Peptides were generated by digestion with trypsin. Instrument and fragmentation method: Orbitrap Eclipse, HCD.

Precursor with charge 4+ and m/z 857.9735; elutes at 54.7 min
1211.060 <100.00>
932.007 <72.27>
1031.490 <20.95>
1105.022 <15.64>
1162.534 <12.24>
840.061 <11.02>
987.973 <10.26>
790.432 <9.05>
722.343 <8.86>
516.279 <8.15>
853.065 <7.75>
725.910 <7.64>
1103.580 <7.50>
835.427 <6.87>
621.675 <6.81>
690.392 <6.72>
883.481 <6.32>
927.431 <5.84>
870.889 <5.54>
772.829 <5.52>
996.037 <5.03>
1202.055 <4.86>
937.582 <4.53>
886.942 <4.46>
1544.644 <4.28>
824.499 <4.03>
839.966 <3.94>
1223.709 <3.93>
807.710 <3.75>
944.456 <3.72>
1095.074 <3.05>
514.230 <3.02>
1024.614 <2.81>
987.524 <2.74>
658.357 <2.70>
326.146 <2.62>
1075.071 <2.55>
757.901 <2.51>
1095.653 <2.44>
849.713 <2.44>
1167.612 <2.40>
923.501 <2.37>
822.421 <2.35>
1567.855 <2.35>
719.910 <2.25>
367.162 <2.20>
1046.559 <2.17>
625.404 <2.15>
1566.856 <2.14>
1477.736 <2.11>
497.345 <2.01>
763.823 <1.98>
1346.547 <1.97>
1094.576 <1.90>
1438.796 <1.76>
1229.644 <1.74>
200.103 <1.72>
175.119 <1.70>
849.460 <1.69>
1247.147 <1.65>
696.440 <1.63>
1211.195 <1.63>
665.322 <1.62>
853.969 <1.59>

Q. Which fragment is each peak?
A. 175.119 [y1], 690.392 [y13 2+], 725.910 [y14 2+], 839.966 [y16 2+], 883.481 [y17 2+], 932.007 [y18 2+], 621.675 [y18 3+], 996.037 [y19 2+], 1046.559 [y20 2+], 1075.071 [y21 2+], 1103.580 [y22 2+], 1167.612 [y23 2+], 497.345 [b5], 625.404 [b6], 696.440 [b7], 824.499 [b8], 937.582 [b9], 1024.614 [b10], 1095.653 [b11], 1223.709 [b12], 1438.796 [b15], 719.910 [b15 2+], 1566.856 [b16], 923.501 [y18-NH3 2+], 987.524 [y19-NH3 2+], 1094.576 [y22-H2O 2+], 1095.074 [y22-NH3 2+], 1567.855 [b16 isotope]

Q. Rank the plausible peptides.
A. KILAAQAQLSAQGGTQPSVEAPAAPRPTATQLTR
Reliability: 99%

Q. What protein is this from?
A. Mitochondrial glutamate carrier 1 (Slc25a22, G3I3H0), residues 142 to 175.

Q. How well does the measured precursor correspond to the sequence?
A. Theoretical m/z = 857.9707, thus error = +3.3 ppm.

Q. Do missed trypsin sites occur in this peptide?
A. The peptide has 1, after K1.

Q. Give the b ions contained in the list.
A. b5, b6, b7, b8, b9, b10, b11, b12, b15 and b16.